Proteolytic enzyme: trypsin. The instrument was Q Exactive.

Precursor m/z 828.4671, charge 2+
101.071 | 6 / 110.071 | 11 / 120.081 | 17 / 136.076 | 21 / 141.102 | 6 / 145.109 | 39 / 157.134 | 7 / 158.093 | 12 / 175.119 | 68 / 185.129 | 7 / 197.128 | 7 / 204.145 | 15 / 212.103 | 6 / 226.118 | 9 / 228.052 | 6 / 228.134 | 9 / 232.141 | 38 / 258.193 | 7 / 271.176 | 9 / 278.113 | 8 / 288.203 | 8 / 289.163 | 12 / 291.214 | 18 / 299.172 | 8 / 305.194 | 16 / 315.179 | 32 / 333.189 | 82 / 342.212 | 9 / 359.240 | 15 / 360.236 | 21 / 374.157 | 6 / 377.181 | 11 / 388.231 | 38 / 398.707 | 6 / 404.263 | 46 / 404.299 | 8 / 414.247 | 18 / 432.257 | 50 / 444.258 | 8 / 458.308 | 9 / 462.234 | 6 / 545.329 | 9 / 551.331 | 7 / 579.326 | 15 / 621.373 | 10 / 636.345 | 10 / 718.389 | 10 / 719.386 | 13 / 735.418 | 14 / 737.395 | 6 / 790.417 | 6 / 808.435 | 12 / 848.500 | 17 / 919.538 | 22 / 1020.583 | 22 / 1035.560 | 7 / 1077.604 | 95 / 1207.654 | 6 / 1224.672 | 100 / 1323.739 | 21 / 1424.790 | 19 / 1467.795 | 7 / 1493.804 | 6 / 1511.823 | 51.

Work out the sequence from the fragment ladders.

Precursor neutral mass is 1654.920 Da (m/z 828.4671, charge state 2+).

y ions read from the C-terminal end; the starting point is water plus a proton (19.018):
y1 175.119: +156.101 = R
y2 288.203: +113.084 = L/I
y3 359.240: +71.037 = A
y4 458.308: +99.068 = V
y5 621.373: +163.065 = Y
y6 735.418: +114.045 = N
y7 848.500: +113.082 = L/I
y8 919.538: +71.038 = A
y9 1020.583: +101.045 = T
y10 1077.604: +57.021 = G
y11 1224.672: +147.068 = F
y12 1323.739: +99.067 = V
y13 1424.790: +101.051 = T
End of the y ladder to MH+: 231.14 = S with the terminal +144.10

The b ladder begins at 1.007 (a proton) and is read from the N-terminus:
b1 232.141: +231.134 = S with the terminal +144.10
b2 333.189: +101.048 = T
b3 432.257: +99.068 = V
b4 579.326: +147.069 = F
b5 636.345: +57.019 = G
b6 737.395: +101.050 = T
b7 808.435: +71.040 = A
b9 1035.560: +227.125 = a gap that could be A + R, or L/I + N, or Q + V

We match the spectrum to [+144.1021]-STVFGTALNYVALR, calculated mass 1654.916 Da. The ladders do not distinguish L from I.

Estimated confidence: secure, 99%
Assigned peaks: y11 (1224.672), y10 (1077.604), b2 (333.189), y1 (175.119), b3 (432.257), a3 (404.263), cleaved tag (145.109), b1 (232.141), b2-H2O (315.179), y8 (919.538), y9 (1020.583), y12 (1323.739), imm. Y (136.076), y13 (1424.790), b3-H2O (414.247), imm. F (120.081), y7 (848.500), a2 (305.194), b4 (579.326), a1 (204.145), y3 (359.240), y6 (735.418), b6-H2O (719.386), y1-NH3 (158.093), b7 (808.435), int. NYV (377.181), b5 (636.345), y6-NH3 (718.389), y5 (621.373), y4 (458.308), y3-NH3 (342.212), y2-NH3 (271.176), int. LN (228.134), int. NY (278.113), int. ALN (299.172), y2 (288.203), b9 (1035.560), int. AL (185.129), a4 (551.331), int. AL-CO (157.134), b7-H2O (790.417), y11-NH3 (1207.654), b6 (737.395), int. ALNY (462.234)